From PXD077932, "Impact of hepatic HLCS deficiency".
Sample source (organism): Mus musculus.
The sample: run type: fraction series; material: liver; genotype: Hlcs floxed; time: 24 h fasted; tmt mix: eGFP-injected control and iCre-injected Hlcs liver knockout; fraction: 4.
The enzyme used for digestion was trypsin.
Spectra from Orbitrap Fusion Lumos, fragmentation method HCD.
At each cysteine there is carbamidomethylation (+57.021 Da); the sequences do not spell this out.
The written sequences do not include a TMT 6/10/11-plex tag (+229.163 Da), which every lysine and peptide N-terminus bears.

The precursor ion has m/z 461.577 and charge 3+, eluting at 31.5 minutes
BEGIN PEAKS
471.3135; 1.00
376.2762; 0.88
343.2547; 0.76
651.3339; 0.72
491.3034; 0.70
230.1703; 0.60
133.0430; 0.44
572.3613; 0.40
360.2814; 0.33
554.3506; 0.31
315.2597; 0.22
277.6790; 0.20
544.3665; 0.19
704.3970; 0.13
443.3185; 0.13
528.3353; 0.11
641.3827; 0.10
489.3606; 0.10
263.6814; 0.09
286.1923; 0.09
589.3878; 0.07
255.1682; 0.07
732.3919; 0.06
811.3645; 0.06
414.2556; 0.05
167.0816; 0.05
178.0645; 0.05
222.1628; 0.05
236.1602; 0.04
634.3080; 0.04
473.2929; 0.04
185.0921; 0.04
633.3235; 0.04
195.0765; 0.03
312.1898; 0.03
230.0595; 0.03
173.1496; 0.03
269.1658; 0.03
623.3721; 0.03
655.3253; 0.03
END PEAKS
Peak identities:
mz,ion
133.0430,C(cam) immonium
230.1703,intact tag
315.2597,a1+
343.2547,b1+
376.2762,y1+
443.3185,a2+
471.3135,b2+
473.2929,y2-H2O+
491.3034,y2+
544.3665,a3+
554.3506,b3-H2O+
572.3613,b3+
633.3235,y3-H2O+
634.3080,y3-NH3+
651.3339,y3+
704.3970,a4+
732.3919,b4+
811.3645,y4+
Peptide candidates:
- LQTCCDK (near certain)
Elemental formula: C51[13C]8H101N13[15N]2O18S2; Backbone bonds with an ion: 6 of 6; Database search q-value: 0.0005; From protein: Albumin (Alb, P07724); Position in protein: 299-305; Organism: Mus musculus; Order not fixed by the main ion series: none